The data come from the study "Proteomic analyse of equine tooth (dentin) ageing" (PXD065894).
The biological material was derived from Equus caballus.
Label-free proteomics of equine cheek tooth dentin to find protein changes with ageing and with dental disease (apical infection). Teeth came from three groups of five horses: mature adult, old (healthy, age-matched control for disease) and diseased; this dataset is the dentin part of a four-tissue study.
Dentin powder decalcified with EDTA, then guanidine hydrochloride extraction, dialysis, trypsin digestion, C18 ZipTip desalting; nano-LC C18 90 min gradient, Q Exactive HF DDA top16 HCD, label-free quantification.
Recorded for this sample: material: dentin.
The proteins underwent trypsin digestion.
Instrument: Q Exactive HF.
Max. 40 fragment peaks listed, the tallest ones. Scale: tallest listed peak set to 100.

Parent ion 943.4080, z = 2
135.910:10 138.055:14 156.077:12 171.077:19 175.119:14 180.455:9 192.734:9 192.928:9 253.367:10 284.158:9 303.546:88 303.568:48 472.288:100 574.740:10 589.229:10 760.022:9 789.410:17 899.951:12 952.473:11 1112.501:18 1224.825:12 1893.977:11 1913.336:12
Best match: DGSSSGPWC[Carbamidomethyl]YTTDPTVR
Assignment confidence: strong
Close rivals: none found
Elemental formula: C79H116N22O30S
Calculated monoisotopic mass: 1884.7948 Da
Precursor mass error: +3.5 ppm
Explained intensity: 34%
Bonds covered: 5 of 16
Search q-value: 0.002
Species: Equus caballus
Termini: one end was not made by the enzyme
Peak annotations: 175.119 is y1; 472.288 is y4; 789.410 is y7; 952.473 is y8; 1112.501 is y9